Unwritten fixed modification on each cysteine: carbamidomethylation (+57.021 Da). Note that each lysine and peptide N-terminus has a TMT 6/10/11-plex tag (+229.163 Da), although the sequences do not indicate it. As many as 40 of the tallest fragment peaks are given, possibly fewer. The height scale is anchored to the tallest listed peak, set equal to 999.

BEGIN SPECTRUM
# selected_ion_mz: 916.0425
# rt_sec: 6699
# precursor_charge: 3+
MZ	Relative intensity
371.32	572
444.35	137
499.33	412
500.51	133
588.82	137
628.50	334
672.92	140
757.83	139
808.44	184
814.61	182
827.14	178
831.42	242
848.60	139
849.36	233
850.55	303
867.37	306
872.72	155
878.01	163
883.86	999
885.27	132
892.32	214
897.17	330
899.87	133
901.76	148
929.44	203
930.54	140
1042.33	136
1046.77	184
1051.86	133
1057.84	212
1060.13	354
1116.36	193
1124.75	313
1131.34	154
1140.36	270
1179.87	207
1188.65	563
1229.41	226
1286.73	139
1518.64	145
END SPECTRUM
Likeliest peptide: SADCSVQT[+79.9663]DDEDNADWEQPVR - 70% / SADCS[+79.9663]VQTDDEDNADWEQPVR - 20% / S[+79.9663]ADCSVQTDDEDNADWEQPVR - 5%
Too few site-determining ions to place the modification firmly.
Taxon: Mus musculus
Observed mass: 2745.106 Da
Identified fragments under the best match: 371.32 = y3, 499.33 = y4, 628.50 = y5, 814.61 = y6, 929.44 = y7, 1229.41 = y10, 885.27 = y14 2+, 1042.33 = y17 2+, 849.36 = b6, 1060.13 = b16 2+, 1124.75 = b17 2+, 1188.65 = b18 2+, 1286.73 = b20 2+, 831.42 = b6-H2O, 1140.36 = b8-H2O, 1179.87 = y19 2+ or b18-H2O 2+, 883.86 = p-H3PO4 3+, 500.51 = y4 13C, 930.54 = y7 13C

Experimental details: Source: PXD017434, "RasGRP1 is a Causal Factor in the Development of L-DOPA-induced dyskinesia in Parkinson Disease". Material from Mus musculus was analysed. Sample conditions: material: striatum; treatment: L-DOPA; extract: phosphopeptide enrichment (Fe-NTA). Protease for the digest: trypsin. Acquired on Orbitrap Fusion with CID. Fragment masses are of low resolution, good to about 0.5 m/z.